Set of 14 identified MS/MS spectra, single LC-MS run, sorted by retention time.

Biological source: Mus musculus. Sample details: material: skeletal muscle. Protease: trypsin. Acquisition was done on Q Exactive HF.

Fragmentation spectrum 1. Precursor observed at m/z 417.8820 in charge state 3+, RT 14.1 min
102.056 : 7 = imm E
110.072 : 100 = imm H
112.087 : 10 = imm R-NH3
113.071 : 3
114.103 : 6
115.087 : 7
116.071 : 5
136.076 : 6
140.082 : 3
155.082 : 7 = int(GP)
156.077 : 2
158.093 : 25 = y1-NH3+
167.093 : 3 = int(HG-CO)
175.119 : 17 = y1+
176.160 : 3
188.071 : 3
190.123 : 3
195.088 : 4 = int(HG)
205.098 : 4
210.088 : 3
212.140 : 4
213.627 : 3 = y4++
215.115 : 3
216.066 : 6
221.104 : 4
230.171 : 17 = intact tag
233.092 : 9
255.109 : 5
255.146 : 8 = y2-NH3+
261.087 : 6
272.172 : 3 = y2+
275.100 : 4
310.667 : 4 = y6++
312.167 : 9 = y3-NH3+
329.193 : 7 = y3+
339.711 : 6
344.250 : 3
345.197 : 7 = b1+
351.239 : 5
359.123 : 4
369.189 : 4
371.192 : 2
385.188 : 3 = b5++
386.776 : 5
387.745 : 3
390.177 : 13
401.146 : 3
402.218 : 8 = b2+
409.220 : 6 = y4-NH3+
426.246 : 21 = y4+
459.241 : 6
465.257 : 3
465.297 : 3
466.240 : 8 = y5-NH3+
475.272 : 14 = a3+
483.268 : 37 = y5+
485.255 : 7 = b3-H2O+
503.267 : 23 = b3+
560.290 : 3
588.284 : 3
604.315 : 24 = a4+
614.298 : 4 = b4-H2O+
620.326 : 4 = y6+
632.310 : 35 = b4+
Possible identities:
1. (tmt)-DGTEHGPGPR, probability 0.99

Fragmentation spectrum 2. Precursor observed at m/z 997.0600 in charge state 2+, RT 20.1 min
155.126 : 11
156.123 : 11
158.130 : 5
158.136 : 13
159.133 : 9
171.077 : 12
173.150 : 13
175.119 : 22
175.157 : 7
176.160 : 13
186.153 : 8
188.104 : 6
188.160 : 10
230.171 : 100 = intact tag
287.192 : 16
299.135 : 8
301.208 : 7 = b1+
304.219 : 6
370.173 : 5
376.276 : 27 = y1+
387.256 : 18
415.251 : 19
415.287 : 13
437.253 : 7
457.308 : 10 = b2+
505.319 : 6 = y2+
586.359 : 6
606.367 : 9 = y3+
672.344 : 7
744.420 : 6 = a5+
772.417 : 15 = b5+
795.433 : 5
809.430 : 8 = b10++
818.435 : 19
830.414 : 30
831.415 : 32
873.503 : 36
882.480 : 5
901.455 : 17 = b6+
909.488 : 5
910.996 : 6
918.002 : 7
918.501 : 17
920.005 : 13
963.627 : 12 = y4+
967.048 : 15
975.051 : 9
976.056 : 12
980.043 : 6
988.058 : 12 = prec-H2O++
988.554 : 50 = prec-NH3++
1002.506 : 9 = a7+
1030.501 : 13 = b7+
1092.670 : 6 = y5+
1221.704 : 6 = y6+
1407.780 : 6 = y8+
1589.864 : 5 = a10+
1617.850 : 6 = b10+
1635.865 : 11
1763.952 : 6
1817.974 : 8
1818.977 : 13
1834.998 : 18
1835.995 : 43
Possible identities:
1. (tmt)-AREGEEEK(tmt)TEK(tmt), probability 0.90

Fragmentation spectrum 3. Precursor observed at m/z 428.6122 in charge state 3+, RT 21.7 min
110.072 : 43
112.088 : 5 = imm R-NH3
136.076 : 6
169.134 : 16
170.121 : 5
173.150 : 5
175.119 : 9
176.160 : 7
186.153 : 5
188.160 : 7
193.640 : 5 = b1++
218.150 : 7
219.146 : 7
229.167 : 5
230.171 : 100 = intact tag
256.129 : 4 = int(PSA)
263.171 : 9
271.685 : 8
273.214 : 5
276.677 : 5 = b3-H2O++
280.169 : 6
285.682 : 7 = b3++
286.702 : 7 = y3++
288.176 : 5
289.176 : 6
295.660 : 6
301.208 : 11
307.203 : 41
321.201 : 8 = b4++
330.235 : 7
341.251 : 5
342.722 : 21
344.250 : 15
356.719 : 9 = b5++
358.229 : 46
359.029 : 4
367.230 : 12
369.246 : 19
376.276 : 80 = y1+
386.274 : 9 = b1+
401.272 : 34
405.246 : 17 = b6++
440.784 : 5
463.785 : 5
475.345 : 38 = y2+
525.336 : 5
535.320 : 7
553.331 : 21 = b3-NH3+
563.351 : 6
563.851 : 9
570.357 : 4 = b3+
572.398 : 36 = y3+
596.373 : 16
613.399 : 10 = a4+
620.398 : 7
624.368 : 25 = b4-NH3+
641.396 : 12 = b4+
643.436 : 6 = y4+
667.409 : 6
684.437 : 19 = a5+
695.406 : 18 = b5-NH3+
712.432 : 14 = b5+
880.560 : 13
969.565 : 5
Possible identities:
1. (tmt)-RPSAAPVK(tmt), probability 0.99

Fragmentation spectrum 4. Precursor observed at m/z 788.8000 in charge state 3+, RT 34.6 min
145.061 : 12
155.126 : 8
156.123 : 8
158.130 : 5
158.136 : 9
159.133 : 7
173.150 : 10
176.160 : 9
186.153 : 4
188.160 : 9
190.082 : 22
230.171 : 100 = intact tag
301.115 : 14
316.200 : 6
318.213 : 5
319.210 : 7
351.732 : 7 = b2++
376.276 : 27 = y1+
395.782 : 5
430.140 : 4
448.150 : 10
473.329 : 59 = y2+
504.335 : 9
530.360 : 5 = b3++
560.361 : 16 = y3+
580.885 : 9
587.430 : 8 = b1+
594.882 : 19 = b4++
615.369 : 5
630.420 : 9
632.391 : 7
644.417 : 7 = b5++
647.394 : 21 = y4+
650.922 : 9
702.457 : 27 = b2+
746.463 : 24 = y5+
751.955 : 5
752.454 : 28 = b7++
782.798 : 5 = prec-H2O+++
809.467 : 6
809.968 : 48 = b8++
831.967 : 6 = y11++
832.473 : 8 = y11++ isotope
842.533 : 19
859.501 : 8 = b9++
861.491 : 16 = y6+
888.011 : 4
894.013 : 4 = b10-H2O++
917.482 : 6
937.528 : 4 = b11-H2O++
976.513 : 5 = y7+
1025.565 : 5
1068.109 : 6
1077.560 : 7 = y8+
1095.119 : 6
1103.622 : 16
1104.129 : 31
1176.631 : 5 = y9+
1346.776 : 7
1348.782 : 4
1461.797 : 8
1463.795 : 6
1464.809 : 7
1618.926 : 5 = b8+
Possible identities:
1. (tmt)-K(tmt)DK(tmt)EVTDDVSSPK(tmt), probability 0.99

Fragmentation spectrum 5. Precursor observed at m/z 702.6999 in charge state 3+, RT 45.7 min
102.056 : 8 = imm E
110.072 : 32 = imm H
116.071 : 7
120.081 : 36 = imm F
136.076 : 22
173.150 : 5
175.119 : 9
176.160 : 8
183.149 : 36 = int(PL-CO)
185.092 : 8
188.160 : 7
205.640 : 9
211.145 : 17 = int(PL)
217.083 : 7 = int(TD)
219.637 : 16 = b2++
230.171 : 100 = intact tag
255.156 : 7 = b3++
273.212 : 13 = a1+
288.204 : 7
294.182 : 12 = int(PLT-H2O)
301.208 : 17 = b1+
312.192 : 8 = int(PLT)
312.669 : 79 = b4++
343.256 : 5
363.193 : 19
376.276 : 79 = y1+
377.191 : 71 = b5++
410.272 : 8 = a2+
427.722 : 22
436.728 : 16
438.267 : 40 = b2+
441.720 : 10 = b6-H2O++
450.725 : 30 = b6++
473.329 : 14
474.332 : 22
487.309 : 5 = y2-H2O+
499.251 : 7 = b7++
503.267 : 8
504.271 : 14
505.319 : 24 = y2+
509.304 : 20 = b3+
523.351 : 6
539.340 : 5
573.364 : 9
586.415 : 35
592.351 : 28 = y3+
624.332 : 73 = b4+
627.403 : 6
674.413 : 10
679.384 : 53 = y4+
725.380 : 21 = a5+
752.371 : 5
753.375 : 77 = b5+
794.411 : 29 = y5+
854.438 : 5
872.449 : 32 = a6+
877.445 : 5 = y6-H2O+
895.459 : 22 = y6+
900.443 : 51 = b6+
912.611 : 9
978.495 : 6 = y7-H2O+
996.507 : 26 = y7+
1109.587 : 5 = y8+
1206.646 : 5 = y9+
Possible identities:
1. (tmt)-AHADEFPLTTDSSEK(tmt), probability 0.99

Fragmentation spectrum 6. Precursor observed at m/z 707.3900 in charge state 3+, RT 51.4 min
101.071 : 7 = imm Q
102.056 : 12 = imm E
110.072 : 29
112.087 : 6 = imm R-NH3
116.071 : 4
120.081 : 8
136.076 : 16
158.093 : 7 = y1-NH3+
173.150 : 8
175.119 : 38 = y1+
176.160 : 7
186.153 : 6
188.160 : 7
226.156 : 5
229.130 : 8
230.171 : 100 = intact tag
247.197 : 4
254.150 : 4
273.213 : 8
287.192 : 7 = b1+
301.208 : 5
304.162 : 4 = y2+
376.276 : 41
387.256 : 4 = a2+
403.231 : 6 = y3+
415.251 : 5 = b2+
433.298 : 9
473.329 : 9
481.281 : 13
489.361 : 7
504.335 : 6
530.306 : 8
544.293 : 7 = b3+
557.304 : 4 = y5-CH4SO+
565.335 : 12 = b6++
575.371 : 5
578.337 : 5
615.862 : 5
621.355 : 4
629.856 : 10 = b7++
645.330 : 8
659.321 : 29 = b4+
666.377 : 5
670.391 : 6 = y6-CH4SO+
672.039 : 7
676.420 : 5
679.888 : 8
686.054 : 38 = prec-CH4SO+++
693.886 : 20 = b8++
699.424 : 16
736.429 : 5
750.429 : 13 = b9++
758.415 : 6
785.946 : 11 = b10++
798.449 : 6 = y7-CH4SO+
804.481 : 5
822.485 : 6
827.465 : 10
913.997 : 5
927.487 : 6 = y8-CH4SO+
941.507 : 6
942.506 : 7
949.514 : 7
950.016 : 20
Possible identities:
1. (tmt)-GQEDLK(tmt)EQLAM(ox)VER, probability 0.99

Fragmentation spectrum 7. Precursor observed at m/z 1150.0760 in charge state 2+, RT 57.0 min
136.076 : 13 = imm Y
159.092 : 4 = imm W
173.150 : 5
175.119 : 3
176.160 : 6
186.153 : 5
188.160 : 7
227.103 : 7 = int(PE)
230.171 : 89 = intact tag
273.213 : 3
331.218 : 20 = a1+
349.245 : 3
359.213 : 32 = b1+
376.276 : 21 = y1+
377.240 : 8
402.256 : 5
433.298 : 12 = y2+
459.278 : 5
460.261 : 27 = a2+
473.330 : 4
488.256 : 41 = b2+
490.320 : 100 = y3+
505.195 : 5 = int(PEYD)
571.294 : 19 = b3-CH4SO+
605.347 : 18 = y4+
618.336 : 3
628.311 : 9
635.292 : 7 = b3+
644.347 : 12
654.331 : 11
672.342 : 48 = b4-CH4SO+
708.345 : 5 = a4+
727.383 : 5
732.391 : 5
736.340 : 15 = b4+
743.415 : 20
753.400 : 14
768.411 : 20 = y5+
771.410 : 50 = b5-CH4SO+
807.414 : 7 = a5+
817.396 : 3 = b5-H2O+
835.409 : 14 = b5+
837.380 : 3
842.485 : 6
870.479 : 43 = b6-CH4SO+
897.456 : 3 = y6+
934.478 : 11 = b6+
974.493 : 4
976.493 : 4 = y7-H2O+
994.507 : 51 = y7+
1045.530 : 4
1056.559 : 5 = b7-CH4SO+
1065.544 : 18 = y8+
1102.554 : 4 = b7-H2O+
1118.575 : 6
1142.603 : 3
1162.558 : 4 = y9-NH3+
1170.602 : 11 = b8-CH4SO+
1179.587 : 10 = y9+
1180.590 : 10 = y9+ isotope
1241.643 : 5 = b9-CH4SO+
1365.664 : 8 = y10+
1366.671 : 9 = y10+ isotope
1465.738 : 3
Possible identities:
1. (tmt)-EEM(ox)TVVWNAPEYDGGK(tmt), probability 0.99

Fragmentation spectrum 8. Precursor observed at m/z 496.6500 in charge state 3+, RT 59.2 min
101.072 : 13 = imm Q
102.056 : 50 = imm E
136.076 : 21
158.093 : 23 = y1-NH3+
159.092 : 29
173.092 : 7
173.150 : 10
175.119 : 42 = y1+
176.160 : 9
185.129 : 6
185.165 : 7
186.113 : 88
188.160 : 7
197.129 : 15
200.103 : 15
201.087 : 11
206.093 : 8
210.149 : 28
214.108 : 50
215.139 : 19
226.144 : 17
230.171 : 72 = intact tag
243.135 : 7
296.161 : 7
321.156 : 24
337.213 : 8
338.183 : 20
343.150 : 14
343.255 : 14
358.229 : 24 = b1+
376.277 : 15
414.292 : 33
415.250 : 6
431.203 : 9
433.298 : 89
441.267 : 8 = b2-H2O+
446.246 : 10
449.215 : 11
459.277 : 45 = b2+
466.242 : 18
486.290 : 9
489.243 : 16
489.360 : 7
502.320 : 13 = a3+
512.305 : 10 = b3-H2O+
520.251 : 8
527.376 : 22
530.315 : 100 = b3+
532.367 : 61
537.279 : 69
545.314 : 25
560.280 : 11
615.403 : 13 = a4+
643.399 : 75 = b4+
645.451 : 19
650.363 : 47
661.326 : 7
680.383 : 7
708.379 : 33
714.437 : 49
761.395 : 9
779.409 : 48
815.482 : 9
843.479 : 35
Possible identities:
1. (tmt)-QTALELAK(tmt)R, probability 0.95
Apparently also in the isolation window: (tmt)-LAIWDTAGQER, 3+, precursor 496.94. Ions: b2+ at 414.292, y4+ at 489.243, b3+ at 527.376, y5+ at 560.280, y6+ at 661.326

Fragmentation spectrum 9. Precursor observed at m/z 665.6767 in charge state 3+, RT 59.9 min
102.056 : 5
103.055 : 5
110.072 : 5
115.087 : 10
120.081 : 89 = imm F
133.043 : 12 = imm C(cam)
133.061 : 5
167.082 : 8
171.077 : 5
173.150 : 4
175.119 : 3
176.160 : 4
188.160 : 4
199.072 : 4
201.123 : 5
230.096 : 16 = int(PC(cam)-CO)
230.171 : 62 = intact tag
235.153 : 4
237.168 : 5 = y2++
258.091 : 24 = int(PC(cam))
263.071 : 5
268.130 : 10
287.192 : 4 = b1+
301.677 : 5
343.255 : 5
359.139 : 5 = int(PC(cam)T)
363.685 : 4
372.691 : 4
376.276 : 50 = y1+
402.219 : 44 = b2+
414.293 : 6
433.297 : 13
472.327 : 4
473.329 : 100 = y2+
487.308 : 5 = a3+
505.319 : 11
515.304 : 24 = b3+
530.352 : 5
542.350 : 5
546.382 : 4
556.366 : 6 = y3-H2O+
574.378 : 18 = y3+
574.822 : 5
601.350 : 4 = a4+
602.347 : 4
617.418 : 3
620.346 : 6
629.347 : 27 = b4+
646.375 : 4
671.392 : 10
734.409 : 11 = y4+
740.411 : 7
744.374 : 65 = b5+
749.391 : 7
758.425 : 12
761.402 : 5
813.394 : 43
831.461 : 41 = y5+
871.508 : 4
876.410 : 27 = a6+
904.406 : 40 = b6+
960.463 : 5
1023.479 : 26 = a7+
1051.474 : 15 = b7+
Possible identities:
1. (tmt)-GDLNDC(cam)FIPC(cam)TPK(tmt), probability 0.99

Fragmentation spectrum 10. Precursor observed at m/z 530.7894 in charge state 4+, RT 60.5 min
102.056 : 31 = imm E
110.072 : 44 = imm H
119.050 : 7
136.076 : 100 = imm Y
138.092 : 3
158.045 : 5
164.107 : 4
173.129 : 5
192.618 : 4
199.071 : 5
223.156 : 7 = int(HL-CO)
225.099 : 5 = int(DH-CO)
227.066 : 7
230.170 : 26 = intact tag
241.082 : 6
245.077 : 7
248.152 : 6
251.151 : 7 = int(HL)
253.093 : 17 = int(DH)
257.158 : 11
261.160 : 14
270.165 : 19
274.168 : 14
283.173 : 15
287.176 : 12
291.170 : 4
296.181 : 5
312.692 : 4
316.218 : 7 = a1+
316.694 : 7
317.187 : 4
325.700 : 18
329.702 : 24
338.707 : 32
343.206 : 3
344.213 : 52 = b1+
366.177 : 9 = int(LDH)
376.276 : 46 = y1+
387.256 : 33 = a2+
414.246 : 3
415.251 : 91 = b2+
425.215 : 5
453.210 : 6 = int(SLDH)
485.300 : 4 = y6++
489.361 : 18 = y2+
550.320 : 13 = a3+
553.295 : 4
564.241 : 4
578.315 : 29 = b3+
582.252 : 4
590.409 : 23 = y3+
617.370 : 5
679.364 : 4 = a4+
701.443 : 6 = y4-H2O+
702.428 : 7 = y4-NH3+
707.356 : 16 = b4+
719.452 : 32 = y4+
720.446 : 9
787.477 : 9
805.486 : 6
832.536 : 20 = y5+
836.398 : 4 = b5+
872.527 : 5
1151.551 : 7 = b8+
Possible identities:
1. (tmt)-NAYEESLDHLETLK(tmt), probability 0.99

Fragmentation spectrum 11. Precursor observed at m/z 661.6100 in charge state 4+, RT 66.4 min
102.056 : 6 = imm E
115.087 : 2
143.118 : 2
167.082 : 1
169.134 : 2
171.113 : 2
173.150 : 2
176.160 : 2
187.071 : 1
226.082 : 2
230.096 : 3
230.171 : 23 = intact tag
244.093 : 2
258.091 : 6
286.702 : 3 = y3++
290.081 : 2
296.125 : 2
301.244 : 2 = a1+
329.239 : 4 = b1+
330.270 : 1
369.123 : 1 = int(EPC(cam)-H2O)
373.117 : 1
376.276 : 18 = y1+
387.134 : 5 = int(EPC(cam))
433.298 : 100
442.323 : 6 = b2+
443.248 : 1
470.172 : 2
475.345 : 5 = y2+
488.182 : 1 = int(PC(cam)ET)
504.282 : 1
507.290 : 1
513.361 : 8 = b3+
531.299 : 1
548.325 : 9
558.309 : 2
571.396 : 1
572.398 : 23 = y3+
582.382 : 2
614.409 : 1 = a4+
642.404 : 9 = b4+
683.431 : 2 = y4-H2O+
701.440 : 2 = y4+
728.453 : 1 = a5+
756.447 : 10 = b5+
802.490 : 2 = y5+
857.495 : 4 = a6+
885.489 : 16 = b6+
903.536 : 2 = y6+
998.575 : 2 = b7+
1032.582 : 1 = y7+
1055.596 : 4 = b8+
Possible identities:
1. (tmt)-VLAENEIGIGEPC(cam)ETTEPVK(tmt), probability 0.99

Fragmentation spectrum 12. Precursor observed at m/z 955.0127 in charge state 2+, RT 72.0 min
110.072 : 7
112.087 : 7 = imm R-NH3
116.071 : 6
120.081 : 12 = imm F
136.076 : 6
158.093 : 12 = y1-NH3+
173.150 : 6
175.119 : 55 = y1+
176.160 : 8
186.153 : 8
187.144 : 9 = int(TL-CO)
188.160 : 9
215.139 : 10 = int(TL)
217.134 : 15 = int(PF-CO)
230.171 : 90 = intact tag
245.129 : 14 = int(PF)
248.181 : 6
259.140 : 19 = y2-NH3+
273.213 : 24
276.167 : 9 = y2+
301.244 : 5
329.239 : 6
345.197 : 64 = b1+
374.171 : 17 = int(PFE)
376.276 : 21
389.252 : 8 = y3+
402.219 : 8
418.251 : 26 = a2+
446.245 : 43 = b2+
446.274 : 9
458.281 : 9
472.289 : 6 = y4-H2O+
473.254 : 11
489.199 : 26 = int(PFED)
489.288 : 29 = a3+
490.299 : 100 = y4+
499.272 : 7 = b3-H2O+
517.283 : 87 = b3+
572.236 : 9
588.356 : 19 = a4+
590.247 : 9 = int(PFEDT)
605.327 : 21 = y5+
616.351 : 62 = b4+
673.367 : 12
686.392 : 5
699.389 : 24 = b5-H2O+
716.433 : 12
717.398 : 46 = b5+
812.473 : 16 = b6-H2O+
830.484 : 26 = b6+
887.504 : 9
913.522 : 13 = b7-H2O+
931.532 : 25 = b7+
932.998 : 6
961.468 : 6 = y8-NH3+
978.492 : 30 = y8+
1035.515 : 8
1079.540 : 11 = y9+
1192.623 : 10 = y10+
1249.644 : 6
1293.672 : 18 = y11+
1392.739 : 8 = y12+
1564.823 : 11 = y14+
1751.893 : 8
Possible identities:
1. (tmt)-DTAVTLTPFEDTLTR, probability 0.99

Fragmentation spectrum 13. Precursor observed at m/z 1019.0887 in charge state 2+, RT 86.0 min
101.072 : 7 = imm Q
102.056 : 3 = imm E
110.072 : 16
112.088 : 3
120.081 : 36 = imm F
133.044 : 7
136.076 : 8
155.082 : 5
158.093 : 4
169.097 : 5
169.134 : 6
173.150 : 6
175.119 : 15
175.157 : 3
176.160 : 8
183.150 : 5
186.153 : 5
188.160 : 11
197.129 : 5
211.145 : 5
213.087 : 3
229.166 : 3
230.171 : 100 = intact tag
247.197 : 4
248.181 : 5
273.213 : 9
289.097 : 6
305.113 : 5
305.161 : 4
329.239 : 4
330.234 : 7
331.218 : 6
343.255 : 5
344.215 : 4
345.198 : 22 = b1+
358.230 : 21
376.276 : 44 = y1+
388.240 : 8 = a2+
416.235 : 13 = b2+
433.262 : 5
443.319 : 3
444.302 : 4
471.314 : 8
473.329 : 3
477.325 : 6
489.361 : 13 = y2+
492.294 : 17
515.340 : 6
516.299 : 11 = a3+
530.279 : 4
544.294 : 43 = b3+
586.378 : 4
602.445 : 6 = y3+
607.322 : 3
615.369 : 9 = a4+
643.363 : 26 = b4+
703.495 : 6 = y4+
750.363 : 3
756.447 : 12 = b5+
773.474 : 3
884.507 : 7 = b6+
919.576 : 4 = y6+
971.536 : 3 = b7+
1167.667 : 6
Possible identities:
1. (tmt)-DAQVLQSFSETLLK(tmt), probability 0.99

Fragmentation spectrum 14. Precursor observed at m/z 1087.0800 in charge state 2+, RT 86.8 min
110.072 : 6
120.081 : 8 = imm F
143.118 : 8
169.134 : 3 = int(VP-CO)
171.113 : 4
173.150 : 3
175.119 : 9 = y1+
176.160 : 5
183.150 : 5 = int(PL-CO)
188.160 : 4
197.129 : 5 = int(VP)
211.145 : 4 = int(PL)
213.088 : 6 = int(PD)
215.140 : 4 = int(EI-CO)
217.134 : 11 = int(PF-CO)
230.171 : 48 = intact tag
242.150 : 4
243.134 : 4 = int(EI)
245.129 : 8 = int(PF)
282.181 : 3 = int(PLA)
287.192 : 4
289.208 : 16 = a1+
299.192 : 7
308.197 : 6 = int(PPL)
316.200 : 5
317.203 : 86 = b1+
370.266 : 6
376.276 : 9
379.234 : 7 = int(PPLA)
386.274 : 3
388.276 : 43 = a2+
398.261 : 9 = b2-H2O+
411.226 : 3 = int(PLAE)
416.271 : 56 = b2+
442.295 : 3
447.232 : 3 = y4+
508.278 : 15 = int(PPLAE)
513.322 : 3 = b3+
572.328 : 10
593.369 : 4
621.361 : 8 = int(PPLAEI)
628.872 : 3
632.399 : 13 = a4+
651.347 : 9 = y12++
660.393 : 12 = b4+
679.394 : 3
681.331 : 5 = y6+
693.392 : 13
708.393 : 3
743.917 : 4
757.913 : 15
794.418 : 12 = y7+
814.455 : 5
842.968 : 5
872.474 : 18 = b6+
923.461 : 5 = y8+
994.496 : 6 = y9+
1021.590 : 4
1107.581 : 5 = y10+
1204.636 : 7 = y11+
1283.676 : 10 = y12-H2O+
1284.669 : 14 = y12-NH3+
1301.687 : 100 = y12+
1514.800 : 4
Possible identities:
1. (tmt)-SVPFPDPPLAEISFSNAR, probability 0.99